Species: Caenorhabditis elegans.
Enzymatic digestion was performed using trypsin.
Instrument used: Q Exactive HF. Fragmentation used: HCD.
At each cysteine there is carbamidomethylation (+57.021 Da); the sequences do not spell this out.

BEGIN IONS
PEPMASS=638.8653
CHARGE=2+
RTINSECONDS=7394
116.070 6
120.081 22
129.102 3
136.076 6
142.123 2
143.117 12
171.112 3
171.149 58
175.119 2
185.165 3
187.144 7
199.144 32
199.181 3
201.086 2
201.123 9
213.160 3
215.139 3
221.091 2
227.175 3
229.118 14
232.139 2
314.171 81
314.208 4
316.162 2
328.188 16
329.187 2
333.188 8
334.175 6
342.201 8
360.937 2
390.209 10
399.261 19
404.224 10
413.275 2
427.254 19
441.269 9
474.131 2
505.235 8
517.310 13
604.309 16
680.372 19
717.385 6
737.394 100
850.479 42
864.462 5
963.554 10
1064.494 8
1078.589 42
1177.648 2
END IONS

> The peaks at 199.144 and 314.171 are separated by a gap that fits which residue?
The distance between the peaks is 115.027, which fits the residue mass of aspartate (D), 115.027.

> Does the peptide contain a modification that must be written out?
No.

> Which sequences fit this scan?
{"VVDLIGYIATRG": "99%"}

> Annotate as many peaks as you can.
737.394 -> y7, 314.171 -> b3, 171.149 -> a2, 1078.589 -> y10, 850.479 -> y8, 199.144 -> b2, 399.261 -> a4, 427.254 -> b4, 680.372 -> y6, 328.188 -> VDL internal, 229.118 -> DL internal, 517.310 -> y5, 143.117 -> IG-28 internal, 963.554 -> y9, 404.224 -> y4, 441.269 -> VDLI internal, 201.123 -> DL-28 internal, 342.201 -> DLI internal, 333.188 -> y3, 136.076 -> Imm-Y, 334.175 -> IGY internal, 199.181 -> LI-28 internal, 171.112 -> IG internal, 227.175 -> LI internal, 221.091 -> GY internal, 1177.648 -> y11, 316.162 -> y3-17, 232.139 -> y2